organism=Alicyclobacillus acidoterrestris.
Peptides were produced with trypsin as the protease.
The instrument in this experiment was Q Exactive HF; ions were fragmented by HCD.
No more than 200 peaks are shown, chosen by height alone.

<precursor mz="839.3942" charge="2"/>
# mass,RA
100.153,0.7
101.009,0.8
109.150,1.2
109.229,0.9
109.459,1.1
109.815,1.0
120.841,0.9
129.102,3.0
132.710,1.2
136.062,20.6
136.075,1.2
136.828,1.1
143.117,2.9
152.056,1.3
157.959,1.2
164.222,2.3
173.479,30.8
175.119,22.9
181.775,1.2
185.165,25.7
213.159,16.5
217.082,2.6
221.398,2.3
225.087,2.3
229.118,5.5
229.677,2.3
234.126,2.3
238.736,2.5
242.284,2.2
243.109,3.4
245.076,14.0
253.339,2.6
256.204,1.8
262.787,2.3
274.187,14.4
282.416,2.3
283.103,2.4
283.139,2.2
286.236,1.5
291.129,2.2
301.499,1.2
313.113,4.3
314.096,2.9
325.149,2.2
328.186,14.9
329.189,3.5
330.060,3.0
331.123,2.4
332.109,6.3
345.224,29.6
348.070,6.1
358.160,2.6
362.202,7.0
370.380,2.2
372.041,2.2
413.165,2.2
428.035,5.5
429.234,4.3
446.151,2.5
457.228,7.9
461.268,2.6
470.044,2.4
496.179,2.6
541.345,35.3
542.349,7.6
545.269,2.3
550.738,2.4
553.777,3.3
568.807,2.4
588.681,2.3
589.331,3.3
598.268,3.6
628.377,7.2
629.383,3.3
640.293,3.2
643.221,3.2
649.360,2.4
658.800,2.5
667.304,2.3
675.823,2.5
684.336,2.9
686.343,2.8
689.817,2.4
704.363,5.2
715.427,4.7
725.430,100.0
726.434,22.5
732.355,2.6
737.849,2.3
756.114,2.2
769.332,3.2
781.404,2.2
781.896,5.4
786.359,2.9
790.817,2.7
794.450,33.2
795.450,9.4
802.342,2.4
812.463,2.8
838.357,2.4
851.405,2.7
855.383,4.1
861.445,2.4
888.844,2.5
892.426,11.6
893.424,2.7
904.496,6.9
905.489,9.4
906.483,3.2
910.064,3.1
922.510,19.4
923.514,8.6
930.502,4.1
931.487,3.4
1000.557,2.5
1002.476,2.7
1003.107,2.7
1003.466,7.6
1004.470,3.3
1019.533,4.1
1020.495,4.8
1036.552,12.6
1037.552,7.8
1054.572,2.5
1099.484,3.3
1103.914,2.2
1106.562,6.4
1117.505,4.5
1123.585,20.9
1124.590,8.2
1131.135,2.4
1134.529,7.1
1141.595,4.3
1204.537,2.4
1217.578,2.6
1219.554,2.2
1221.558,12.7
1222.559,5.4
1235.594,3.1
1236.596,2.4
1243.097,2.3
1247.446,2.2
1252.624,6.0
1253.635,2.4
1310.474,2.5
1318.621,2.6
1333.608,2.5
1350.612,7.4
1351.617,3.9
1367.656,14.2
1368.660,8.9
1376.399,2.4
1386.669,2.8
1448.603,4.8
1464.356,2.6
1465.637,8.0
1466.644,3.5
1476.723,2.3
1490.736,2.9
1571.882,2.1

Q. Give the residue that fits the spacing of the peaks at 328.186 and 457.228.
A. The peaks are 129.042 apart, matching glutamate (E) with residue mass 129.043.

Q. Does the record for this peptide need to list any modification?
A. Yes, it bears phosphorylation on S8.

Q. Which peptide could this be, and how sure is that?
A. VLDESNQS[+79.9663]PSPVAVR - 0.99

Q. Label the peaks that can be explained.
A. 175.12 y1, 185.17 a2, 213.16 b2, 217.08 int. ES, 229.12 int. LD, 243.11 int. NQ, 245.08 int. DE, 274.19 y2, 313.11 int. ESN-H2O, 314.10 int. DES-H2O, 328.19 b3, 329.19 b3 iso1, 331.12 int. ESN, 332.11 int. DES, 345.22 y3, 358.16 int. LDE, 429.23 a4, 446.15 int. DESN, 457.23 b4, 541.35 y5, 542.35 y5 iso1, 628.38 y6, 629.38 y6 iso1, 640.29 b6-H2O, 684.34 y13-H3PO4++, 725.43 y7, 726.43 y7 iso1, 769.33 b7-NH3, 786.36 b7, 794.45 y8-H3PO4, 795.45 y8-H3PO4 iso1, 855.38 b8-H3PO4, 892.43 y8, 893.42 y8 iso1, 922.51 y9-H3PO4, 923.51 y9-H3PO4 iso1, 1002.48 y9-H2O, 1003.47 y9-NH3, 1004.47 y9-NH3 iso1, 1020.50 y9, 1036.55 y10-H3PO4, 1037.55 y10-H3PO4 iso1, 1117.51 y10-NH3, 1123.59 y11-H3PO4, 1124.59 y11-H3PO4 iso1, 1134.53 y10, 1204.54 y11-NH3, 1221.56 y11, 1222.56 y11 iso1, 1235.59 b12-H3PO4, 1236.60 b12-H3PO4 iso1, 1252.62 y12-H3PO4, 1253.64 y12-H3PO4 iso1, 1350.61 y12, 1351.62 y12 iso1, 1367.66 y13-H3PO4, 1368.66 y13-H3PO4 iso1, 1448.60 y13-NH3, 1465.64 y13, 1466.64 y13 iso1

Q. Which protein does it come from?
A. O-methyltransferase (K1I37_04885, A0A9E6ZHQ9), residues 165 to 179.